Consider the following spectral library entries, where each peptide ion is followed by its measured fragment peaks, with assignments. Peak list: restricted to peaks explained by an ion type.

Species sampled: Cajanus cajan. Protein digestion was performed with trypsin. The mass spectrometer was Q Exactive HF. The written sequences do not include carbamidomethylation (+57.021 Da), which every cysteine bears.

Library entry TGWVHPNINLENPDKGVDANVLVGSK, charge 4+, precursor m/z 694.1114
147.113	53.8% y1
159.076	35.9% b2
159.091	100.0% imm. W
234.145	37.8% y2
291.166	73.8% y3
341.181	20.8% internal-PDK
345.156	41.0% b3
390.232	65.6% y4
503.319	54.6% y5
581.283	59.2% b5
699.882	47.8% y14^2
756.904	21.1% y15^2
787.467	17.4% y8
792.376	22.8% b7
902.495	21.8% y9
1019.507	60.6% b9
1058.584	57.7% y11
P(correct): 0.99